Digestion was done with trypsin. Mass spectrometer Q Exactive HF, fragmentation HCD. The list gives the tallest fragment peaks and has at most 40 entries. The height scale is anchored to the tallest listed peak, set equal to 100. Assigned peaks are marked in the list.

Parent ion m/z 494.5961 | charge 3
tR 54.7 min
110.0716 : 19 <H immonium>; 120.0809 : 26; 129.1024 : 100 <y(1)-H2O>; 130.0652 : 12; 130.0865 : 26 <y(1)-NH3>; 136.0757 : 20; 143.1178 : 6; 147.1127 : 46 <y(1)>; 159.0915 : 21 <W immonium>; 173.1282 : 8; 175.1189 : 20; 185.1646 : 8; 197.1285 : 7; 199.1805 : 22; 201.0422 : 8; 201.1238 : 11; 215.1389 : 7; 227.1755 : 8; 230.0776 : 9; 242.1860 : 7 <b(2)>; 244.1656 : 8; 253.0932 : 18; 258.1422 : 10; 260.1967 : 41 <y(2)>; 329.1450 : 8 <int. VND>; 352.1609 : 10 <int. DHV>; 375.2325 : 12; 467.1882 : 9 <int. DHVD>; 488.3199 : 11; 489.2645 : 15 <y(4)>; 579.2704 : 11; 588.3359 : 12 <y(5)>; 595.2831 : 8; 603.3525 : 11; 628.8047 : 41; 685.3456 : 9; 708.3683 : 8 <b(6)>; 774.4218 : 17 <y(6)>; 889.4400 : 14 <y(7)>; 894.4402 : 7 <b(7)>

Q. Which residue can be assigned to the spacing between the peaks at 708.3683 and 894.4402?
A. Spacing 186.0719 -> tryptophan (W), residue mass 186.0793.

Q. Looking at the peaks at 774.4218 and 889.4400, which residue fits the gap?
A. Gap of 115.0182 observed, consistent with residue mass 115.0269 for aspartate (D).

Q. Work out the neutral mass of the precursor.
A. The neutral mass is 1480.766 Da, from (m/z − 1.00728) × 3.

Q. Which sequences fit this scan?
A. LKDHVDWVNDIK 99%

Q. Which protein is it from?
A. 1-Cys peroxiredoxin (GEV33_013510, A0A8J6H714), residues 74 to 85.

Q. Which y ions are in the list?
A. y1, y2, y4, y5, y6 and y7.

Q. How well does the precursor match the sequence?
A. Compared with the calculated m/z (494.5964), the error amounts to -0.6 ppm.